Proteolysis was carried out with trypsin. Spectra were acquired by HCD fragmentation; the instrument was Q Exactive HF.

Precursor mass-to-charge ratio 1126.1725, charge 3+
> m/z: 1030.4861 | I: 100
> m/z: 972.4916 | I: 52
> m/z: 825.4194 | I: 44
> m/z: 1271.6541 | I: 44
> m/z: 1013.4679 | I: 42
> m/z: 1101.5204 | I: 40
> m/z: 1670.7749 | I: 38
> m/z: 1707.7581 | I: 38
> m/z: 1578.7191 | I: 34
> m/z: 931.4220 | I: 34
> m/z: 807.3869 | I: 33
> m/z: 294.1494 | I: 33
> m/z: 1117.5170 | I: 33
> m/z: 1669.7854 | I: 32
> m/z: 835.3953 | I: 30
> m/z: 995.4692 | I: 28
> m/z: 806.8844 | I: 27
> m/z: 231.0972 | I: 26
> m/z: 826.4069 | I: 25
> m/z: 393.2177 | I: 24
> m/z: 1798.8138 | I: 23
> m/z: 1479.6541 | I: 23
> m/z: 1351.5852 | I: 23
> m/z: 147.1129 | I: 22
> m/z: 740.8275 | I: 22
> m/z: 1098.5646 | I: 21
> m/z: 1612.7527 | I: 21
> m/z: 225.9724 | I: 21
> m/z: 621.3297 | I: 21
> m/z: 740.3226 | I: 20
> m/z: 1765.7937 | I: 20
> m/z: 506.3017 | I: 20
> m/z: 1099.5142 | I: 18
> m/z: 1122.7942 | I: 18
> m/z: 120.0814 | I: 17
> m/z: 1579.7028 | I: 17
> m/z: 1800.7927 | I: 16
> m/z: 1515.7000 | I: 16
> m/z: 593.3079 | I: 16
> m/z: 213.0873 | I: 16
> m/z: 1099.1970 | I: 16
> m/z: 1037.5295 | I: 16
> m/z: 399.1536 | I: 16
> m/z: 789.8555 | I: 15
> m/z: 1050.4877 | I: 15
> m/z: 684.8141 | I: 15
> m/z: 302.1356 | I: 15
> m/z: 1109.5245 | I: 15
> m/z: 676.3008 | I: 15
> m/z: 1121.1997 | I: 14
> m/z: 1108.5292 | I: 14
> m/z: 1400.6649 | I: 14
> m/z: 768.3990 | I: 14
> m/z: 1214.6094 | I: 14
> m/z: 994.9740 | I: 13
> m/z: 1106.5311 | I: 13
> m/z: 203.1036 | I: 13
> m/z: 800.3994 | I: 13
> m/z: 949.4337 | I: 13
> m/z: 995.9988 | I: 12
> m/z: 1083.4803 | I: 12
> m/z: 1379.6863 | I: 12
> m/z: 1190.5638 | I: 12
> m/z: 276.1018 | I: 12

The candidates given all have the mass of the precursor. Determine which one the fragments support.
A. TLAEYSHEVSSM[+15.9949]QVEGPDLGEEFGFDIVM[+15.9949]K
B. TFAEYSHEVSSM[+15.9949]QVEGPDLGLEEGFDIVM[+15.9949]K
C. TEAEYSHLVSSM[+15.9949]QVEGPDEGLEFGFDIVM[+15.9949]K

C. Matched b and y fragment ions: 28 for A, 7 for B and 32 for C.

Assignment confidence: 90%
Peak labels: [(147.1129, "y1"), (294.1494, "y2"), (393.2177, "y3"), (506.3017, "y4"), (621.3297, "y5"), (768.3990, "y6"), (825.4194, "y7"), (972.4916, "y8"), (1101.5204, "y9"), (1214.6094, "y10"), (1271.6541, "y11"), (1400.6649, "y12"), (1515.7000, "y13"), (1612.7527, "y14"), (806.8844, "y14 2+"), (1669.7854, "y15"), (835.3953, "y15 2+"), (1798.8138, "y16"), (949.4337, "y17 2+"), (1013.4679, "y18 2+"), (231.0972, "b2"), (302.1356, "b3"), (931.4220, "b8"), (1030.4861, "b9"), (1117.5170, "b10"), (1351.5852, "b12"), (676.3008, "b12 2+"), (1479.6541, "b13"), (740.3226, "b13 2+"), (1578.7191, "b14"), (789.8555, "b14 2+"), (1707.7581, "b15"), (1037.5295, "y9-CH4SO"), (213.0873, "b2-H2O"), (1099.5142, "b10-H2O"), (203.1036, "a2"), (276.1018, "int M[+15.9949]Q"), (399.1536, "int EGPD"), (120.0814, "F immonium"), (740.8275, "b13 2+ M+1"), (807.3869, "y14 2+ M+1"), (1670.7749, "y15 M+1")]